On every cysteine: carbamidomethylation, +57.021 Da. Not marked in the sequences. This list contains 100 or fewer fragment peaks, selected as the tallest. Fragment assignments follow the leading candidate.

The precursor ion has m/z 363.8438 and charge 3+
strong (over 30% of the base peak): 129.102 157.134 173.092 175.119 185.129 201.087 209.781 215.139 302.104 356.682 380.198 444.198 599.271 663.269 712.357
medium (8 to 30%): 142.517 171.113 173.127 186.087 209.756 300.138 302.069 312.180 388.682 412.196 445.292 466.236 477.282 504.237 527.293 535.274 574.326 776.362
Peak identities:
157.134  a2
175.119  y1
185.129  b2
312.180  y2
356.682  y6-CH4SO++
388.682  y6++
444.198  y7-H2O++
599.271  y5-CH4SO
663.269  y5
712.357  y6-CH4SO
776.362  y6
Assignment: IAELGM(ox)M(ox)HR
Probability correct: 0.99
Modifications: oxidation on M6 and oxidation on M7
Formula: C44H76N14O14S2
Monoisotopic mass: 1088.5107 Da
Mass error: -1.0 ppm
Share of listed intensity explained: 44%
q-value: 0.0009
Precursor neutral mass: 1088.510 Da

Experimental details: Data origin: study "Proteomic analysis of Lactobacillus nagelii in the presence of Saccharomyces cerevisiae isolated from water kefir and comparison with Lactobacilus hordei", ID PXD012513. Label-free proteomics of water kefir lactic acid bacteria (Lactobacillus nagelii and Lactobacillus hordei) grown alone or in co-culture with Saccharomyces cerevisiae, to predict metabolic exchange between bacteria and yeast. Cultures were grown in water kefir medium for 10 h in triplicate; this dataset holds a single-culture L. hordei run. Recorded for this sample: organism: Liquorilactobacillus hordei; strain: TMW 1.1822; material: whole culture cells; treatment: none (single culture); time: 10 hour; medium: water kefir medium. The proteins underwent trypsin digestion. The measurements used Q Exactive HF as the mass spectrometer and HCD for fragmentation.